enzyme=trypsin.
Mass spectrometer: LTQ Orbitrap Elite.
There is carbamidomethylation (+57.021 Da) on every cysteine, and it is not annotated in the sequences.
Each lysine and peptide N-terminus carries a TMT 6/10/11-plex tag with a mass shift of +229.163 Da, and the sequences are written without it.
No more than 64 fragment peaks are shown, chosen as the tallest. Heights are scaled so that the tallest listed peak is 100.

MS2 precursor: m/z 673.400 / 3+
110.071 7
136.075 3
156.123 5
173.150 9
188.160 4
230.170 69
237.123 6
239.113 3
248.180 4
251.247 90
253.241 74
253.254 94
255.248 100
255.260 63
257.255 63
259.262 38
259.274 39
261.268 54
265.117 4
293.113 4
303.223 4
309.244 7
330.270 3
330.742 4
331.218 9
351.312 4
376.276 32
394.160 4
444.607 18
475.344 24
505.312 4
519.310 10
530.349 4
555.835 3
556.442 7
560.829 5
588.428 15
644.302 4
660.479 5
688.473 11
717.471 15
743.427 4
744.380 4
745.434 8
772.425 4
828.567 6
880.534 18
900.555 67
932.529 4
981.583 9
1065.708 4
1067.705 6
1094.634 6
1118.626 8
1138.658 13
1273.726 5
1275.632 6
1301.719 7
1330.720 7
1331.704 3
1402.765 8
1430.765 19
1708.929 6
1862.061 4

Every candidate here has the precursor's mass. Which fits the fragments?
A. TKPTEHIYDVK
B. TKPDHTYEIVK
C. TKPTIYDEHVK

The answer is B. Matched b and y ions per candidate: 6 for A, 15 for B and 6 for C.

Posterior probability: 0.99
Fragment ions:
imm H: 110.071
imm Y: 136.075
intact tag: 230.170
a1: 303.223
b1: 331.218
y1: 376.276
internal TYE: 394.160
y2: 475.344
b5++: 519.310
b6-H2O++: 560.829
y3: 588.428
a2: 660.479
b2: 688.473
y4: 717.471
b9++: 772.425
y5: 880.534
b4: 900.555
y6: 981.583
b6: 1138.658
a7: 1273.726
b7: 1301.719
y9: 1330.720
a8: 1402.765
b8: 1430.765